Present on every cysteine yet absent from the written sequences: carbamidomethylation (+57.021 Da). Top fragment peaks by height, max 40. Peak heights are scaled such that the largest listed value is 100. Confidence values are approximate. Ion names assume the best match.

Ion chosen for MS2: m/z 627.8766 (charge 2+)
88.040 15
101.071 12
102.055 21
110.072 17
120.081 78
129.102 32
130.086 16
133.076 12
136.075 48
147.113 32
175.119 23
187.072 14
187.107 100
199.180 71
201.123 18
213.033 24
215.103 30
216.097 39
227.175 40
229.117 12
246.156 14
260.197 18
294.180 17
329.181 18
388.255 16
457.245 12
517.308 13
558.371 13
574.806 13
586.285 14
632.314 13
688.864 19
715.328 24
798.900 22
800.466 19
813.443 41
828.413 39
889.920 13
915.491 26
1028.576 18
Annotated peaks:
m/z 88.040: immonium D
m/z 129.102: y1-H2O
m/z 130.086: y1-NH3
m/z 147.113: y1
m/z 199.180: a2
m/z 227.175: b2
m/z 260.197: y2
m/z 388.255: y4
m/z 800.466: y9
m/z 915.491: y10
m/z 1028.576: y11
Best candidate: LLLDGANGIGALK
ID confidence: very strong
Formula: C56H99N15O17 | Share of listed intensity explained: 29% | Backbone bonds with an ion: 6 of 12 | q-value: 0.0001 | Organism: Danio rerio | Stretches of unproven order: G5-I9, G10-A11

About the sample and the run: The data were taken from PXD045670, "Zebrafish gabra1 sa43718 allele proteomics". Organism of origin: Danio rerio. Sample details: material: whole brain homogenate. Enzymatic digestion was performed using trypsin. What were the spectra measured on? Q Exactive.